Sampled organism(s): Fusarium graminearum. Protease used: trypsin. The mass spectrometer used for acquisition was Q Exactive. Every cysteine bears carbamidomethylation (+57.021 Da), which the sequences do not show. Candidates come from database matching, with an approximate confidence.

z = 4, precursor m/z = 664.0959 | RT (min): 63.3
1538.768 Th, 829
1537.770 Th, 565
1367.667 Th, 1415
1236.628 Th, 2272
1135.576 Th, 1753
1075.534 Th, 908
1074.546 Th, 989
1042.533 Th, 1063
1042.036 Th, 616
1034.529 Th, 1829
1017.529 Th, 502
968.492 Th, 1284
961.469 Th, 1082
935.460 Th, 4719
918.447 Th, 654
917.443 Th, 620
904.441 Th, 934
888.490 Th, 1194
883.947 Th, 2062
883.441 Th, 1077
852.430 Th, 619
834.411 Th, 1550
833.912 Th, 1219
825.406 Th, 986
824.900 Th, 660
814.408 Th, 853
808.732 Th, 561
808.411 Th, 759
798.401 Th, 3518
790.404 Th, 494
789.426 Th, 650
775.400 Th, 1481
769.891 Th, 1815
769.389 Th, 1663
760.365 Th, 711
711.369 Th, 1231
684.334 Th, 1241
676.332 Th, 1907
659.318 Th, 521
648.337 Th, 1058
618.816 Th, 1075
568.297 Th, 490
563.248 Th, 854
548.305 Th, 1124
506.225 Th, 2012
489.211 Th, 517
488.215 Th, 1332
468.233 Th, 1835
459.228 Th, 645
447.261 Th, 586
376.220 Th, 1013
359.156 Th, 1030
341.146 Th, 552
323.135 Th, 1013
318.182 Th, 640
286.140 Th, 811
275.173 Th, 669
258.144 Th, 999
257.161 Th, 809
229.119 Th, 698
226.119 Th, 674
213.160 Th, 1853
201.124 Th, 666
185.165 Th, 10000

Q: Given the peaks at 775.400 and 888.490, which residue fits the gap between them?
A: Observed 113.090, residue mass 113.084, matched to leucine or isoleucine (L/I).

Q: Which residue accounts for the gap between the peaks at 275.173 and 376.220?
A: Here the gap is 101.047, a match for threonine (T) with its residue mass of 101.048.

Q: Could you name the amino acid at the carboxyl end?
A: Lysine, written K.

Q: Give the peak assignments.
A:
- a2, 185.165
- y8, 935.460
- y7, 798.401
- y11, 1236.628
- y16²⁺ iso1, 883.947
- internal N(+0.98)DKF, 506.225
- b2, 213.160
- y8²⁺, 468.233
- y9, 1034.529
- y14²⁺ iso1, 769.891
- y10, 1135.576
- y14²⁺, 769.389
- y15²⁺ iso1, 834.411
- b7, 775.400
- y12, 1367.667
- y18²⁺, 968.492
- y12²⁺, 684.334
- y6, 711.369
- y15²⁺, 833.912
- b8, 888.490
- y5, 548.305
- y16²⁺, 883.441
- y11²⁺, 618.816
- y19²⁺ iso1, 1042.533
- b18³⁺, 648.337
- internal N(+0.98)DK, 359.156
- y3, 376.220
- y2-NH3, 258.144
- y15-H2O²⁺ iso1, 825.406
- y22³⁺, 814.408
- y14 iso1, 1538.768
- internal VEG, 286.140
- y2-H2O, 257.161
- internal IN(+0.98), 229.119
- y2, 275.173
- internal TV, 201.124
- y15-H2O²⁺, 824.900
- y8-H2O iso1, 918.447
- y8-H2O²⁺, 459.228
- internal FGI, 318.182
- y8-H2O, 917.443
- y19²⁺, 1042.036
- y4, 447.261
- y14, 1537.770
- internal HSYT, 489.211
- y10²⁺, 568.297

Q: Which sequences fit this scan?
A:
1) VIN(+0.98)DKFGIVEGLMTTVHSYTATQK | good

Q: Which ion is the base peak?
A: m/z 185.165 is assigned as a2, that is, the first 2 residues (VI), charge 1+, minus CO.

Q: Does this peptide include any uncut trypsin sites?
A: Missed cleavage count: 1; located after K5.